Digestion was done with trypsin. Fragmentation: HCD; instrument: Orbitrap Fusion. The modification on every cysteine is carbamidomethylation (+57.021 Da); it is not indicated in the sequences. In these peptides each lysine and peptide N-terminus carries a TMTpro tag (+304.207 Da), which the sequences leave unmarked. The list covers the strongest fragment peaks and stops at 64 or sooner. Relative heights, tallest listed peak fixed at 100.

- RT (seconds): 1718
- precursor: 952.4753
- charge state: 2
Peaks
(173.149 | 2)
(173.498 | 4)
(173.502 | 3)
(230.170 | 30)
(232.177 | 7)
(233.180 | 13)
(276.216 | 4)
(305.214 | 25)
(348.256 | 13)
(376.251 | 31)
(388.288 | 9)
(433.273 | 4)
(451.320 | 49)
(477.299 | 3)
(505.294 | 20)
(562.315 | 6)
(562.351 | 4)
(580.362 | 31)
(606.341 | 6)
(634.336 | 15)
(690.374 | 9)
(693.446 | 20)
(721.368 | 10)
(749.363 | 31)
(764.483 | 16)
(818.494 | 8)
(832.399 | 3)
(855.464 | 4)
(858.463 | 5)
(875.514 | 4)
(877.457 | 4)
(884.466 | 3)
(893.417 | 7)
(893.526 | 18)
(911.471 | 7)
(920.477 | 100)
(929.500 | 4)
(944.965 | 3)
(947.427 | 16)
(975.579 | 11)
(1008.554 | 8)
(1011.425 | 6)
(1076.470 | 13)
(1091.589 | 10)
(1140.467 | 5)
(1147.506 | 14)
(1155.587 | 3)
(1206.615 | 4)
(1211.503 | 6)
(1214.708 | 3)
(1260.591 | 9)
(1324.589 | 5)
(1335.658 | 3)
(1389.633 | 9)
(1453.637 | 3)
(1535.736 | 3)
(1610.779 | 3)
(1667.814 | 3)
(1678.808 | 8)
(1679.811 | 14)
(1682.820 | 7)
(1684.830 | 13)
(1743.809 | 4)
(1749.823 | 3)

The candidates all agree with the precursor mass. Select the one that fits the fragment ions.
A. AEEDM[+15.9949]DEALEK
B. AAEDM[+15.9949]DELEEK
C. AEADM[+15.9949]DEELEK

Best fit: A
The number of matched b and y ions is 16 for A, 5 for B and 8 for C.

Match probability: 99%
Assigned peaks: {"305.214": "tag ion", "348.256": "a1", "376.251": "b1", "451.320": "y1", "477.299": "a2", "505.294": "b2", "562.351": "y2-H2O", "580.362": "y2", "606.341": "a3", "634.336": "b3", "693.446": "y3", "721.368": "a4", "749.363": "b4", "764.483": "y4", "832.399": "b5-CH4SO", "875.514": "y5-H2O", "893.526": "y5", "920.477": "precursor-CH4SO++", "947.427": "b6-CH4SO", "1008.554": "y6", "1011.425": "b6", "1076.470": "b7-CH4SO", "1091.589": "y7-CH4SO", "1140.467": "b7", "1147.506": "b8-CH4SO", "1155.587": "y7", "1206.615": "y8-CH4SO", "1211.503": "b8", "1260.591": "b9-CH4SO", "1324.589": "b9", "1335.658": "y9-CH4SO", "1389.633": "b10-CH4SO", "1453.637": "b10"}